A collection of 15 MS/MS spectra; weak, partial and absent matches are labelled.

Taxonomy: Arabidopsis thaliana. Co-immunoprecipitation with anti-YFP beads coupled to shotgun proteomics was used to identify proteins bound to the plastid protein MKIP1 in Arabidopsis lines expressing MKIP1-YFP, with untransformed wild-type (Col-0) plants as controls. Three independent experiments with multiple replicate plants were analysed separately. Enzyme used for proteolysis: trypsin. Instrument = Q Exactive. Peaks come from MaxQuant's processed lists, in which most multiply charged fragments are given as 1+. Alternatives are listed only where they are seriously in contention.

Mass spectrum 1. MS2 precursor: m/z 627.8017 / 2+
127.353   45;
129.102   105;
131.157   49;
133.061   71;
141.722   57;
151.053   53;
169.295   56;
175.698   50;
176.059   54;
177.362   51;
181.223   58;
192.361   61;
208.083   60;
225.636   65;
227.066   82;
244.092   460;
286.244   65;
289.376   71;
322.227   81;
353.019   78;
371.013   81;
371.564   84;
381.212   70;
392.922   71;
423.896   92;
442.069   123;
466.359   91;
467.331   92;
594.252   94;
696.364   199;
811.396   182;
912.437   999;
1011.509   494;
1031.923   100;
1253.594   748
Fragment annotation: 696.364 = y6; 811.396 = y7; 912.437 = y8; 1011.509 = y9; 244.092 = b2; 227.066 = b2-NH3
Likeliest peptide: DQVTDSLTYGR
Probability correct: 90%
Elemental formula: C52H83N15O21; Bond coverage: 4 of 10; Order not shown by the fragments: D1-Q2, S6-R11

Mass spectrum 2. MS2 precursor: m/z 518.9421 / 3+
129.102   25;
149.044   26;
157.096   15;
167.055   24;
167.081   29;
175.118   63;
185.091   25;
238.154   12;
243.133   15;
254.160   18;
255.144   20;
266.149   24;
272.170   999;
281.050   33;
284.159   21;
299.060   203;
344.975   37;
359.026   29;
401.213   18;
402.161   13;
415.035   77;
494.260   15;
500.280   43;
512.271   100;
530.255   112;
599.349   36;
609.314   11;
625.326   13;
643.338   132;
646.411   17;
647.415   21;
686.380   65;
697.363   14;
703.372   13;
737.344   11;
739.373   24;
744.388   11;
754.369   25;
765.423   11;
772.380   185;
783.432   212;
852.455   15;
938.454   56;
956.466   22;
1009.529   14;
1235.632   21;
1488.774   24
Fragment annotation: 175.118 = y1; 272.170 = y2; 500.280 = y4; 599.349 = y5; 686.380 = y6; 783.432 = y7; 401.213 = b4; 530.255 = b5; 643.338 = b6; 772.380 = b7; 956.466 = b9; 254.160 = y2-H2O; 255.144 = y2-NH3; 765.423 = y7-H2O; 625.326 = b6-H2O; 754.369 = b7-H2O; 938.454 = b9-H2O; 744.388 = a7; 157.096 = int(PS-CO); 167.081 = int(PS-H2O); 185.091 = int(PS); 243.133 = int(EL); 266.149 = int(PSV-H2O); 284.159 = int(PSV); 402.161 = int(SNAE); 512.271 = int(PSVLD)
Likeliest peptide: KSNAELEPSVLDPR
Probability correct: 99%
Elemental formula: C66H111N19O24; Bond coverage: 9 of 13; Order not shown by the fragments: K1-A4, L11-D12

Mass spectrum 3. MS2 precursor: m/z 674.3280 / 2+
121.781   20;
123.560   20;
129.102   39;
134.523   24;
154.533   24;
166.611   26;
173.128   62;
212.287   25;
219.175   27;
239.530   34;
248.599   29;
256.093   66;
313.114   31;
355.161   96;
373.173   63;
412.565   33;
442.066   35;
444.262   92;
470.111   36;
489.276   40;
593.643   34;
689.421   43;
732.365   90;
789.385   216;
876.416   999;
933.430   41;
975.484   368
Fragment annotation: 489.276 = y4; 732.365 = y7; 789.385 = y8; 876.416 = y9; 975.484 = y10; 373.173 = b4; 256.093 = b3-H2O; 355.161 = b4-H2O
Likeliest peptide: GESVVSGGADSNLR
Probability correct: 90%
Elemental formula: C53H90N18O23; Bond coverage: 5 of 13; Order not shown by the fragments: G1-V4, G8-D10, S11-R14

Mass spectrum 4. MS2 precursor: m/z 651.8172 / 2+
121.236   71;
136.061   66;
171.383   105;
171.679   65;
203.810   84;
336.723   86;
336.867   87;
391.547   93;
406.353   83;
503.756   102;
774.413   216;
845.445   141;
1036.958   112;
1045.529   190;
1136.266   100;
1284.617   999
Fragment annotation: 774.413 = y7; 845.445 = y8; 1045.529 = y10
Likeliest peptide: QEAEAQATEVAR
Probability correct: 90%
Elemental formula: C52H87N17O22; Bond coverage: 3 of 11; Organism: Arabidopsis thaliana; Order not shown by the fragments: Q1-E2, A3-E4, Q6-R12

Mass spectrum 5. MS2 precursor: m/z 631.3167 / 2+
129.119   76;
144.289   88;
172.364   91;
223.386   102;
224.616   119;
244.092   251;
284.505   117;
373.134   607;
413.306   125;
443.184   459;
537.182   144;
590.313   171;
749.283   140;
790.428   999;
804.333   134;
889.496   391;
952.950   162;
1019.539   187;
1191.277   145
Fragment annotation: 590.313 = y5; 790.428 = y7; 889.496 = y8; 244.092 = b2; 373.134 = b3
Likeliest peptide: NEEVTVNEISK
Probability correct: 90%
Elemental formula: C52H88N14O22; Bond coverage: 4 of 10; Order not shown by the fragments: N1-E2, T5-V6, N7-K11

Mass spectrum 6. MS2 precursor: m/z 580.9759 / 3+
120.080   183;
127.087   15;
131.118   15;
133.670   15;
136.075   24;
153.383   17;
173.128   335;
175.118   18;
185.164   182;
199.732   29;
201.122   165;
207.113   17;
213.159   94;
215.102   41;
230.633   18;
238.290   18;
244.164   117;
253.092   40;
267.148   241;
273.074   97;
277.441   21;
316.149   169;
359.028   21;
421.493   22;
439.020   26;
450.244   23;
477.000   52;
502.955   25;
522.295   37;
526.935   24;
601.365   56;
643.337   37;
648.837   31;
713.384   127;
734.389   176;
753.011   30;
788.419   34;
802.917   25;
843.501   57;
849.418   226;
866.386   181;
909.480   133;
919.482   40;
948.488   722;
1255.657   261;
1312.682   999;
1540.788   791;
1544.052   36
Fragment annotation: 175.118 = y1; 601.365 = y5; 843.501 = y7; 522.295 = y9++; 1255.657 = y11; 1312.682 = y12; 713.384 = y13++; 1540.788 = y14; 201.122 = b2; 316.149 = b3; 173.128 = a2; 215.102 = int(VD)
Likeliest peptide: TVDIGPDAENKIEALR
Probability correct: 99%
Elemental formula: C74H125N21O27; Bond coverage: 8 of 15; Order not shown by the fragments: T1-V2, P6-D7, A8-E9, N10-K11, I12-L15

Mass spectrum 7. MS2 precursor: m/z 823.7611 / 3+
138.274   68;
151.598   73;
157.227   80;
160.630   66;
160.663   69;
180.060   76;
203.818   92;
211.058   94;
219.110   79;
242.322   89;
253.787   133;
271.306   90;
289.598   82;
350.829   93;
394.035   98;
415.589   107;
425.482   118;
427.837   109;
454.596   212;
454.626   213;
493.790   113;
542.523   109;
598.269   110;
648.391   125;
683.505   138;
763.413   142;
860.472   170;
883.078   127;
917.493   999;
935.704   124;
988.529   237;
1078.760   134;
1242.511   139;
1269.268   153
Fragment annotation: 648.391 = y6; 763.413 = y7; 860.472 = y8; 917.493 = y9; 988.529 = y10
Likeliest peptide: VFLEALNFQGYGAAAGPDTSLSLK
Probability correct: 60%

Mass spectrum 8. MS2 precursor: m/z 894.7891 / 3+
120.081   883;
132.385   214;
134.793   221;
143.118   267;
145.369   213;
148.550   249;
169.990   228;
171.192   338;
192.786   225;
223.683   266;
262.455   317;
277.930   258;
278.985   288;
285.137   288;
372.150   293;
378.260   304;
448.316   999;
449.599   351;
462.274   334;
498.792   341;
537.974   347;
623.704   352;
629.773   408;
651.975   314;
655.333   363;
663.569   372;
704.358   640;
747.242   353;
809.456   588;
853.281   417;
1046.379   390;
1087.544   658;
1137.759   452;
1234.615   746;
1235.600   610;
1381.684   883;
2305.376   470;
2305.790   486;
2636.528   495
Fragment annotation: 462.274 = y4; 809.456 = y7; 1087.544 = y9; 1234.615 = y10; 1381.684 = y11; 704.358 = b7; 143.118 = a2; 372.150 = int(DQQ); 120.081 = imm. F
Likeliest peptide: GIVESFAIDQQLFFDYFTVAMIK
Probability correct: 90%
Elemental formula: C128H188N26O35S; Bond coverage: 6 of 22; Order not shown by the fragments: G1-A7, I8-L12, D15-Y16, F17-V19, A20-K23

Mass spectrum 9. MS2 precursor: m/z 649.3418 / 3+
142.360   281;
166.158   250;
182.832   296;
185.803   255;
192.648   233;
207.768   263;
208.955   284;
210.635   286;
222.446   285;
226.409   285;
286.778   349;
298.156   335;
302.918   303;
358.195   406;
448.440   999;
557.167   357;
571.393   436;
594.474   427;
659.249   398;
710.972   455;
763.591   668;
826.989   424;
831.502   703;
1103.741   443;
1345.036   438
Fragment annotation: 571.393 = y5; 831.502 = y7; 358.195 = b3
Likeliest peptide: [Acetyl]-TTIVPTSEEDPYLAIVR
Probability correct: 60%

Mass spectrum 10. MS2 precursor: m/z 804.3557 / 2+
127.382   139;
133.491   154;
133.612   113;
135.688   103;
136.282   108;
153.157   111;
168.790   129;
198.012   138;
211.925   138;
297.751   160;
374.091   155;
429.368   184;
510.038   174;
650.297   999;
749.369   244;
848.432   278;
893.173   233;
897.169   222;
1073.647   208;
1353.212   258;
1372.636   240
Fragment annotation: 650.297 = y6; 749.369 = y7; 848.432 = y8
Likeliest peptide: ESENGNEVVGEETSK
Probability correct: 60%

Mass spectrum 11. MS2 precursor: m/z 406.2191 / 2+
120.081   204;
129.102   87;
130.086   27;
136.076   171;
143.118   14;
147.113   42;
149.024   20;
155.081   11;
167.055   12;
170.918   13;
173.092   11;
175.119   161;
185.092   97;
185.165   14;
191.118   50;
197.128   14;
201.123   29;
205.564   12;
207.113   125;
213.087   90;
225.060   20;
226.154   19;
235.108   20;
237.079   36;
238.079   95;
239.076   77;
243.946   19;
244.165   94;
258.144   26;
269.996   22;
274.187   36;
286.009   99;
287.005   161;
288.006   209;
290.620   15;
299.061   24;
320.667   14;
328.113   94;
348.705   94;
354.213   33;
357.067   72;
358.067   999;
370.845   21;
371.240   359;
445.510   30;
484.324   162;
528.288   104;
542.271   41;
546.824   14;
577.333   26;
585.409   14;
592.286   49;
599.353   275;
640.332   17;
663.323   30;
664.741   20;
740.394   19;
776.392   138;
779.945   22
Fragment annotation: 175.119 = y1; 274.187 = y2; 371.240 = y3; 484.324 = y4; 599.353 = y5; 348.705 = y6++; 213.087 = b2; 328.113 = b3; 354.213 = y3-NH3; 185.092 = a2
Likeliest peptide: DPDLPVR
Probability correct: 99%
Elemental formula: C35H58N10O12; Bond coverage: 6 of 6; Order not shown by the fragments: none

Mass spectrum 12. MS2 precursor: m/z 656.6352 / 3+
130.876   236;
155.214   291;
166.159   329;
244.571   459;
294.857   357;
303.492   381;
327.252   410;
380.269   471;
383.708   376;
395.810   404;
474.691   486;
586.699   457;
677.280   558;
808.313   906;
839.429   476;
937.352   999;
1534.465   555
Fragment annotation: 677.280 = y5; 808.313 = y6; 937.352 = y7
Likeliest peptide: NIETVFDLVEMEDEER
Probability correct: 60%

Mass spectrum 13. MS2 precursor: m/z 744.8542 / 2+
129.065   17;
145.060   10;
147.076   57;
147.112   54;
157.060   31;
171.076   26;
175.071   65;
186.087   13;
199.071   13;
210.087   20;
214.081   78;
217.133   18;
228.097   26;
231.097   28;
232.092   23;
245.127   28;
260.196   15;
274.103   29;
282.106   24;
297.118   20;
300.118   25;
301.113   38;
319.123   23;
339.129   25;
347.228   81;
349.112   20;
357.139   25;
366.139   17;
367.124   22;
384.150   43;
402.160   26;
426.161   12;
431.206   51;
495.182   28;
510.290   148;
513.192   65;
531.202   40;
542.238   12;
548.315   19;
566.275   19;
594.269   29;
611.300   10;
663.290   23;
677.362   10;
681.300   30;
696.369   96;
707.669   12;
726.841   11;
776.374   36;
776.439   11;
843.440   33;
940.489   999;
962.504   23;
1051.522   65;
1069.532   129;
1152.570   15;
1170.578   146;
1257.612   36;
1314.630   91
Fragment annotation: 147.112 = y1; 260.196 = y2; 347.228 = y3; 510.290 = y4; 696.369 = y5; 843.440 = y6; 940.489 = y7; 1069.532 = y8; 1170.578 = y9; 1257.612 = y10; 1314.630 = y11; 175.071 = b2; 232.092 = b3; 319.123 = b4; 1051.522 = y8-H2O; 1152.570 = y9-H2O; 157.060 = b2-H2O; 214.081 = b3-H2O; 301.113 = b4-H2O; 402.160 = b5-H2O; 531.202 = b6-H2O; 147.076 = a2; 145.060 = int(SG); 217.133 = int(PF-CO); 231.097 = int(TE); 245.127 = int(PF); 431.206 = int(PFW); 594.269 = int(PFWY); 681.300 = int(PFWYS)
Likeliest peptide: SSGSTEPFWYSIK
Probability correct: 99%
Elemental formula: C69H97N15O22; Bond coverage: 11 of 12; Order not shown by the fragments: none

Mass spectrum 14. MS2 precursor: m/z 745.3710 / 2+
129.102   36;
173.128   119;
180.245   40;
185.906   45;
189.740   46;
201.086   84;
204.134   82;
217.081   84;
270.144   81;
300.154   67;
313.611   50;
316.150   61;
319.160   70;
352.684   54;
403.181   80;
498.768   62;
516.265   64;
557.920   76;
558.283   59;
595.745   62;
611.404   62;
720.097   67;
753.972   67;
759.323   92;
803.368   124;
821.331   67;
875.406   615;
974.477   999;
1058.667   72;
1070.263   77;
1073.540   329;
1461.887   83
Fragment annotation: 204.134 = y2; 319.160 = y3; 875.406 = y8; 974.477 = y9; 1073.540 = y10; 516.265 = b5; 129.102 = y1-H2O; 270.144 = b3-H2O; 173.128 = a2; 217.081 = int(SE); 316.150 = int(SEV); 403.181 = int(SSEV)
Likeliest peptide: LSSEVVDDVNLDGK
Probability correct: 90%
Elemental formula: C62H104N16O26; Bond coverage: 5 of 13; Order not shown by the fragments: L1-E4, D7-L11, G13-K14

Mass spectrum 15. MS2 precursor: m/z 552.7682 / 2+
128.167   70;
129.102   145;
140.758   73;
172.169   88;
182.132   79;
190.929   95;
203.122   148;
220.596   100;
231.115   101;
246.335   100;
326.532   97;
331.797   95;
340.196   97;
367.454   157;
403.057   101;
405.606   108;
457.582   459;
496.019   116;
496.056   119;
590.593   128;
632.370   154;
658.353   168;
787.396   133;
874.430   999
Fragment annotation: 658.353 = y6; 787.396 = y7; 874.430 = y8; 231.115 = b2; 203.122 = a2
Likeliest peptide: MVSEGVEPTR
Probability correct: 90%
Elemental formula: C45H77N13O17S; Bond coverage: 3 of 9; Order not shown by the fragments: M1-V2, G5-R10